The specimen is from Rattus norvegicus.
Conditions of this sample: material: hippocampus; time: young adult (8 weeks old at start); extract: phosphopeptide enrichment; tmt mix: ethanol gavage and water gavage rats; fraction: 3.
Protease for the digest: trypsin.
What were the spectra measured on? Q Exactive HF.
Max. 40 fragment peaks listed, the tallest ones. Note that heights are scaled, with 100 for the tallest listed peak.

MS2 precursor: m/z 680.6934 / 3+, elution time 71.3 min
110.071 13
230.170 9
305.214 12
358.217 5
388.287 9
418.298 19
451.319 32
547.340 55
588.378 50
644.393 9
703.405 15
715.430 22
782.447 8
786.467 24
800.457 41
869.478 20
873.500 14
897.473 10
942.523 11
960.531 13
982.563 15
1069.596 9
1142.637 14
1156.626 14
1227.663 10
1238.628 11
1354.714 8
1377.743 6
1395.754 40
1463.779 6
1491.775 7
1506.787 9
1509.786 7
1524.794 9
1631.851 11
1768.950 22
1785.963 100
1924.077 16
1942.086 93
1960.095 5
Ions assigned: {"110.071": "imm H", "305.214": "whole tag", "418.298": "b1", "451.319": "y1", "547.340": "b2", "588.378": "y2", "644.393": "b3", "703.405": "y3", "715.430": "b4", "782.447": "y4-H2O", "786.467": "b5", "800.457": "y4", "869.478": "y5-H3PO4", "873.500": "b6", "942.523": "b7-H2O", "960.531": "b7", "982.563": "y6-H3PO4", "1069.596": "y7-H3PO4", "1142.637": "b9-H3PO4", "1156.626": "y8-H3PO4", "1227.663": "y9-H3PO4", "1354.714": "b11-H3PO4", "1395.754": "y11-H3PO4", "1491.775": "b12-H3PO4", "1524.794": "y12-H3PO4"}
Peptide call: [+304.2071]-LEPAASSLS[+79.9663]PDHK[+304.2071]
Assignment confidence: 0.99
Calculated mass: 2039.0586 Da
Precursor error: -0.1 ppm
Explained intensity: 60%
Bonds covered: 11 of 12
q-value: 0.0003
Measured neutral mass: 2039.058 Da
Order taken from the database: L8-S9